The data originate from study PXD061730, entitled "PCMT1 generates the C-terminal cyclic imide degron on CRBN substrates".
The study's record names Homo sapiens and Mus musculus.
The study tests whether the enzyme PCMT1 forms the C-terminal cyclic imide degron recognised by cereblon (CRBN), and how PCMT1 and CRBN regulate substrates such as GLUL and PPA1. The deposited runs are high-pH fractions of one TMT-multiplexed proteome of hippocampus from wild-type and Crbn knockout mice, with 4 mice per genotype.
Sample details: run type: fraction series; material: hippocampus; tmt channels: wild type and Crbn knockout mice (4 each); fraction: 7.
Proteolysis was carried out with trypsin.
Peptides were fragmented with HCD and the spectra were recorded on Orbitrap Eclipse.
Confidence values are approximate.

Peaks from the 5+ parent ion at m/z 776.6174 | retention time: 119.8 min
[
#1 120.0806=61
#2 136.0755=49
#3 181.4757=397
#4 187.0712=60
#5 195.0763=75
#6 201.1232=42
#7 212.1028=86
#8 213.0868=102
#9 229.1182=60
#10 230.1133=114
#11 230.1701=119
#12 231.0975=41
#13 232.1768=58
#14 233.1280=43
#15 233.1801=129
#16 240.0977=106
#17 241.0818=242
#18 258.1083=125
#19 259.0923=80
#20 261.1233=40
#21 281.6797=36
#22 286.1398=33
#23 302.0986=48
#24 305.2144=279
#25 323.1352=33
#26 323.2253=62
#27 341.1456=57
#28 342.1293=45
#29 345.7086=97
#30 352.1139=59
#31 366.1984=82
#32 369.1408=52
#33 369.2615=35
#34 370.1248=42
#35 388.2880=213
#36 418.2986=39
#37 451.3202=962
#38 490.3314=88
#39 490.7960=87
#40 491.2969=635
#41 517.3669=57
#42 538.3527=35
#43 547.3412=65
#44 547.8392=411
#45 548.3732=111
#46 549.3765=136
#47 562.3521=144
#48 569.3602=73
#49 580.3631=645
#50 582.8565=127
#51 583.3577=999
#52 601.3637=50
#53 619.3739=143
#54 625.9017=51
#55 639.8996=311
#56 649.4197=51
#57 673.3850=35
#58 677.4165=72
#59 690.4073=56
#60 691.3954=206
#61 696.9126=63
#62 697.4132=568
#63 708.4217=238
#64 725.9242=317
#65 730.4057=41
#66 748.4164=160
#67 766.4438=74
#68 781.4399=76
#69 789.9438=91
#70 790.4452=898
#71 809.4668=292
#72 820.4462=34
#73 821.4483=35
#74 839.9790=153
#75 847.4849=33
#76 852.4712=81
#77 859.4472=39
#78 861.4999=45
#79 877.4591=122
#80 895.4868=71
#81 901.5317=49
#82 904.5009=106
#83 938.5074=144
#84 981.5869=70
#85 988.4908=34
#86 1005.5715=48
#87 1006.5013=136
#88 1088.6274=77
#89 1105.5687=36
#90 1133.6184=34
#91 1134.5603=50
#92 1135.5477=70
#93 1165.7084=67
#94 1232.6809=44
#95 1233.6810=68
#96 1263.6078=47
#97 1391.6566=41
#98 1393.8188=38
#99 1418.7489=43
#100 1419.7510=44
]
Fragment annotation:
451.32	y1 +K(tmtpro)
580.36	y2 +E
708.42	y3 +Q
809.47	y4 +T
938.51	y5 +E
369.26	b1^2+ +(tmtpro)-K(tmtpro)
981.59	b3 +ED
491.30	b3^2+
547.84	b4^2+ +I
1165.71	b5 +A
583.36	b5^2+
639.90	b6^2+ +I
1393.82	b7 +N(deam)
697.41	b7^2+
725.92	b8^2+ +G
790.45	b9^2+ +E
839.98	b10^2+ +V
904.50	b11^2+ +E
766.44	b13^3+ +GK(tmtpro)
852.47	b15^3+ +EE
895.49	b16^3+ +E
562.35	y2-H2O
281.68	y2-H2O^2+
690.41	y3-H2O
691.40	y3-NH3
345.71	y3-H2O^2+
781.44	b9-H2O^2+
187.07	GE internal
201.12	DI-CO internal
212.10	TQ-H2O internal
213.09	ET-H2O internal
229.12	DI internal
230.11	TQ internal
231.10	ET internal
240.10	EQ-H2O internal
241.08	EE-H2O internal
258.11	EQ internal
259.09	EE internal
286.14	IN(deam)G internal
302.10	N(deam)GE internal
490.33	GK(tmtpro) internal
601.36	EGK(tmtpro)-H2O internal
619.37	EGK(tmtpro) internal
748.42	EGK(tmtpro)E internal
305.21	tag ion
Sequences that fit:
1. (tmtpro)-K(tmtpro)EDIAIN(deam)GEVEGK(tmtpro)EEEEQETQEK(tmtpro) - 99%
Formula: C141[13C]28H276N32[15N]8O61
Monoisotopic mass: 3878.0427 Da
Error: +2.0 ppm
Protein match: Neurofilament medium polypeptide (Nefm, P08553)
Position in protein: 729-751
Protein's organism: Mus musculus
Precursor neutral mass: 3878.051 Da